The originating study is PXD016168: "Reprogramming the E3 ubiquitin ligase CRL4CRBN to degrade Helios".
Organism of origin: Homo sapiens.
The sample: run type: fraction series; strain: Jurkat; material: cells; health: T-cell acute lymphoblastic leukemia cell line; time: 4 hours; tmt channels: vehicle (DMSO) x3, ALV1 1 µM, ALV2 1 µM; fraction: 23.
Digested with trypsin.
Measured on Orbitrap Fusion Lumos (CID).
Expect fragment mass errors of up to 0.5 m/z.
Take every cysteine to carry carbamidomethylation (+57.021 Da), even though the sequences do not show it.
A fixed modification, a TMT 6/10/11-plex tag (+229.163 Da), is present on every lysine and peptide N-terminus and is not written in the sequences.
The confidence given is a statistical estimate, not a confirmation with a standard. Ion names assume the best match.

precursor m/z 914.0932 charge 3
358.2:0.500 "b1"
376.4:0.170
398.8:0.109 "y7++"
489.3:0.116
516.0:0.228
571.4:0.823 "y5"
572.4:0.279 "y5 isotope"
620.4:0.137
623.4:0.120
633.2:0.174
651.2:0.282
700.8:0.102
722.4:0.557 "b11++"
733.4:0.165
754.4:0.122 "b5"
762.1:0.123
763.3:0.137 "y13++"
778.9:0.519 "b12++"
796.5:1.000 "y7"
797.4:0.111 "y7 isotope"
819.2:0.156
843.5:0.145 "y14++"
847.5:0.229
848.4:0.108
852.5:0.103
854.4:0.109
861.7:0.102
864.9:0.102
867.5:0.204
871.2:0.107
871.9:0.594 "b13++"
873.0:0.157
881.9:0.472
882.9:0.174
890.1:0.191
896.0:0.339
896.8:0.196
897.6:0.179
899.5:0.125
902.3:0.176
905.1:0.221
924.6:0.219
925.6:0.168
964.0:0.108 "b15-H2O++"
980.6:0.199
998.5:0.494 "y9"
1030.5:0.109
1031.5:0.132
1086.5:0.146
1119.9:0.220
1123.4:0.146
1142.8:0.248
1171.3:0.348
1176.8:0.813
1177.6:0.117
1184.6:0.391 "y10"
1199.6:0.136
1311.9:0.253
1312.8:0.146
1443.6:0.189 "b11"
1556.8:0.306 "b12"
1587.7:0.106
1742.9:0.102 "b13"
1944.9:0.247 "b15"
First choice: QPPDSGPM[+15.9949]CDLLWSDPQPQNGR
Probability: 90%
Other contenders: none
Precursor mass error: -0.2 ppm
Share of listed intensity explained: 44%
Bond coverage: 9 of 21
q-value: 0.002
Source protein: Serine/threonine-protein phosphatase 5 (PPP5C, P53041)
Protein's organism: Homo sapiens
Measured neutral mass: 2739.258 Da
Order not fixed by the main ion series: P2-S5, G6-M8, D10-L11, S14-D15, P16-Q17, P18-R22